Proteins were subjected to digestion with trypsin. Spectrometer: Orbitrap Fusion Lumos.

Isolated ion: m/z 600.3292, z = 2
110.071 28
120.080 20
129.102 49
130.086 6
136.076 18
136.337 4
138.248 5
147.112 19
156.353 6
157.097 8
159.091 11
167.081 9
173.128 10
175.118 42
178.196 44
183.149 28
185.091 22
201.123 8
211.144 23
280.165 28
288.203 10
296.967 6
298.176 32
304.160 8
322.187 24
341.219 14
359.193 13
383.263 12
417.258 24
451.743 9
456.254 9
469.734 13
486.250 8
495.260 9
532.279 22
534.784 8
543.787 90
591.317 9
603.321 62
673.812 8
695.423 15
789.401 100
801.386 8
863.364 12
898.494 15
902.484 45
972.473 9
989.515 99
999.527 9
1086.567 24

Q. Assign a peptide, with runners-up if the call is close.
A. LPSLWADNKR, 0.99

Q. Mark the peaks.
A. internal PS-CO (157.10) | immonium W (159.09) | internal PS-H2O (167.08) | internal SL-CO (173.13) | y1 (175.12) | a2 (183.15) | internal PS (185.09) | internal SL (201.12) | b2 (211.14) | b3-H2O (280.17) | b3 (298.18) | y3 (417.26) | y7++ (451.74) | y8++ (495.26) | y4 (532.28) | y9-H2O++ (534.78) | y9++ (543.79) | y5 (603.32) | y6 (789.40) | y7 (902.48) | y8 (989.52) | y9 (1086.57)

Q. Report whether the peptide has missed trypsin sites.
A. The sequence shows 1: after K9.

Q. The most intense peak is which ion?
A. m/z 789.401, ion y6, the last 6 residues (WADNKR), charge 1+.